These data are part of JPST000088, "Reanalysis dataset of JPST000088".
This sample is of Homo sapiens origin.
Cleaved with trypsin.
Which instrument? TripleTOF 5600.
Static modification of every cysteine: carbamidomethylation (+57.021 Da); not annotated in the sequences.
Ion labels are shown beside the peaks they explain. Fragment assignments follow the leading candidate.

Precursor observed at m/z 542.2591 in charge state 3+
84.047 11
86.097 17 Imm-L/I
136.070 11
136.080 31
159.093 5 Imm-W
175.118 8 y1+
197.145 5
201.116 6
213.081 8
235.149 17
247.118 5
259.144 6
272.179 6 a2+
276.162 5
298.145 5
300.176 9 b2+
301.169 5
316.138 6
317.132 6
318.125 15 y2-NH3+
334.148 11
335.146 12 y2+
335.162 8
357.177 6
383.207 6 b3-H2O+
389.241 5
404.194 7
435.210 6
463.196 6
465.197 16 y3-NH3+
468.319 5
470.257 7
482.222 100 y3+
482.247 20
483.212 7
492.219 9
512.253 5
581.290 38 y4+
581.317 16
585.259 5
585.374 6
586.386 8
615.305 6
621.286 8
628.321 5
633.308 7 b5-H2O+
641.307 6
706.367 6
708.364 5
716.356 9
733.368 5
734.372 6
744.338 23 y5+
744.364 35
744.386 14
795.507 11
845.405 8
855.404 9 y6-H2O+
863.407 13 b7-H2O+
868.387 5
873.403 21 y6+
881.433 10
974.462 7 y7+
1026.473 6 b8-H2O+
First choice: IWTSYTEYVFCR
Est. probability: 0.99
Modified residues: only the fixed ones; Taxon: Homo sapiens; Order taken from the database: I1-W2, T3-Y5